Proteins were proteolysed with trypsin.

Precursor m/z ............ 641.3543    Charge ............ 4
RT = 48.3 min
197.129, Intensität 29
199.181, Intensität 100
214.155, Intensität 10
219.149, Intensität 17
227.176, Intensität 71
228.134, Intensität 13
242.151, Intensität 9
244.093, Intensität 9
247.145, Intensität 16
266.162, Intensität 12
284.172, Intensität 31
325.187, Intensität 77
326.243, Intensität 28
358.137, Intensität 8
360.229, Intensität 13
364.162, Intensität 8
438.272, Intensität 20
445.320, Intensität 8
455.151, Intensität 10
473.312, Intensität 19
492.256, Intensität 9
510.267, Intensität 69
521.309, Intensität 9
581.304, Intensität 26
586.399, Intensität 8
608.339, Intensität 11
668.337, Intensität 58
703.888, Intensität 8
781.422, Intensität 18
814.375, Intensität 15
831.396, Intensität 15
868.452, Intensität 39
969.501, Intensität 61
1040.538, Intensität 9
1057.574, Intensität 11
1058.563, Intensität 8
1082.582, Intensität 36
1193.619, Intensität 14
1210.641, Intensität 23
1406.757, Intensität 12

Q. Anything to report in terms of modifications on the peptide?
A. Modifications to report: none.

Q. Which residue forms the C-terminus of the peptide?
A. The residue is lysine (K).

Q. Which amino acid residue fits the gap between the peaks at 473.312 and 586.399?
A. The residue mass of leucine or isoleucine (L/I) is 113.084, which matches the gap of 113.087.

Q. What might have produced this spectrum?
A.
* LIVFLNENNVPVQLTSISAPEHK 99%

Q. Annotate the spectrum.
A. 197.129 = VP internal, 199.181 = a2, 214.155 = QL-CO internal, 219.149 = VF-CO internal, 227.176 = b2, 228.134 = LN internal, 242.151 = QL internal, 244.093 = NE internal, 247.145 = VF internal, 266.162 = y2-H2O, 284.172 = y2, 325.187 = PVQ internal, 326.243 = b3, 358.137 = NEN internal, 360.229 = IVF internal, 364.162 = PEH internal, 438.272 = PVQL internal, 445.320 = a4, 473.312 = b4, 492.256 = y4-H2O, 510.267 = y4, 581.304 = y5, 586.399 = b5, 668.337 = y6, 703.888 = y13^2, 781.422 = y7, 868.452 = y8, 969.501 = y9, 1040.538 = b9-NH3, 1057.574 = b9, 1082.582 = y10, 1193.619 = y11-NH3, 1210.641 = y11, 1406.757 = y13

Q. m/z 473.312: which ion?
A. The signal at m/z 473.312 is annotated b4: the first 4 residues (LIVF), charge 1+.

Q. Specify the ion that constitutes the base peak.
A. The ion a2 accounts for m/z 199.181: the first 2 residues (LI), charge 1+, minus CO.